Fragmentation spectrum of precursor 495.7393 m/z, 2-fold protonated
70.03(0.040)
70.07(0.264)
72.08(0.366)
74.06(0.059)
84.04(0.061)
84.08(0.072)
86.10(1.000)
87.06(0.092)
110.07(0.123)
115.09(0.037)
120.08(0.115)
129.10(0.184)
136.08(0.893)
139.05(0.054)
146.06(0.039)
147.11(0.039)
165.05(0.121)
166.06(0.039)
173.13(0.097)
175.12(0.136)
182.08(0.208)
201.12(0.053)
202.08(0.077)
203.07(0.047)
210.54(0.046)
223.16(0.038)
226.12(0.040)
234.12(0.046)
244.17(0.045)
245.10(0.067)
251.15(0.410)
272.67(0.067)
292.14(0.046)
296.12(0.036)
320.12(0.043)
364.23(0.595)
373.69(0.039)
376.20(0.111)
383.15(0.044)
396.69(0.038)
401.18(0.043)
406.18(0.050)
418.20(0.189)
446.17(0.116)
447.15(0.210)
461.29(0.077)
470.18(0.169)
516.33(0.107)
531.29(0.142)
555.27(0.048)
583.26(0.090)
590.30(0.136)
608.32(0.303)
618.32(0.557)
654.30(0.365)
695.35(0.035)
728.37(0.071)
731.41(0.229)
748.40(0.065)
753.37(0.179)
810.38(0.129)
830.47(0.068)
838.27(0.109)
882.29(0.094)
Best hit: LHIPM[+15.9949]SNY (secure)
Chemical formula: C44H67N11O13S
Error: -0.0 ppm
Backbone bonds with an ion: 6 of 7
Neutral mass: 989.464 Da
Order not fixed by the main ion series: L1-H2
Fragment ions: 70.07 is imm. P | 86.10 is imm. L/I | 87.06 is imm. N | 110.07 is imm. H | 136.08 is imm. Y | 182.08 is y1 | 202.08 is int(SN) | 223.16 is a2 | 245.10 is int(PM[+15.9949]) | 251.15 is b2 | 296.12 is y2 | 364.23 is b3 | 383.15 is y3 | 396.69 is b7-NH3(2+) | 446.17 is int(PM[+15.9949]SN) | 461.29 is b4 | 608.32 is b5 | 695.35 is b6

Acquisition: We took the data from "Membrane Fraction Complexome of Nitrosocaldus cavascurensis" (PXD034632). The origin of the sample is Candidatus Nitrosocaldus cavascurensis. Recorded for this sample: material: cell membrane fraction; medium: freshwater medium with 1 mM ammonium chloride and 1 mM pyruvate; setting: bioreactor batch culture at 68 °C, pH 7.0; extract: n-dodecyl-beta-D-maltoside solubilized membrane proteins, blue-native PAGE gel bands. Peptides were produced with trypsin as the protease. Measured on Q Exactive HF. Fragments with a clear isotope pattern were recalculated as singly charged ions.